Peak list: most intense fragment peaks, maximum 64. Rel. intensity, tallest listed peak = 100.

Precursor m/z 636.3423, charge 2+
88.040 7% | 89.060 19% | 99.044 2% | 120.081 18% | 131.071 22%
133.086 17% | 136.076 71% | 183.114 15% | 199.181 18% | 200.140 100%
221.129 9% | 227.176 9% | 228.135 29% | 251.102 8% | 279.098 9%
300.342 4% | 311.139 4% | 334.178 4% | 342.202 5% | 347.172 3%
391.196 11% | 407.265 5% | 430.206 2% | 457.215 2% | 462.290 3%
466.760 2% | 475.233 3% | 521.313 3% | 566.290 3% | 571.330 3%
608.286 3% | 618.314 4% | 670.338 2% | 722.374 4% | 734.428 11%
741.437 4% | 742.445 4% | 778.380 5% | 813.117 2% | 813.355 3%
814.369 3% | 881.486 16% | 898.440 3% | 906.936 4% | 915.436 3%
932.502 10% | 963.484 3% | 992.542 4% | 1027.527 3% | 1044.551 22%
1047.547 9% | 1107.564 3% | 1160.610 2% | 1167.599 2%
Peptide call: NIYFVNNFLK
Est. probability: 98%
PTMs: none
Molecular formula: C62H90N14O15
Mass error: -0.8 ppm
Share of listed intensity explained: 56%
Measured neutral mass: 1270.670 Da
Fragment annotation:
mz,ion
407.265,y3
521.313,y4
734.428,y6
881.486,y7
1044.551,y8
228.135,b2
391.196,b3
618.314,y5-NH3
1027.527,y8-NH3
1107.564,b9-H2O
200.140,a2
311.139,int(YF)
475.233,int(FVNN)
120.081,immonium F
136.076,immonium Y

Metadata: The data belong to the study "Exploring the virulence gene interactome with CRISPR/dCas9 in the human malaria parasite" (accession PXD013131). Taxon: Plasmodium falciparum 3D7. The study identifies proteins associated with var virulence gene regulatory elements in Plasmodium falciparum by targeting a tagged, catalytically inactive Cas9 to var promoters or introns, cross-linking, and immunoprecipitating chromatin for label-free proteomics. A non-targeted dCas9 strain served as background control, with replicate immunoprecipitations per strain. The proteins had been digested by trypsin. Note that the data were acquired on Q Exactive HF-X with HCD fragmentation.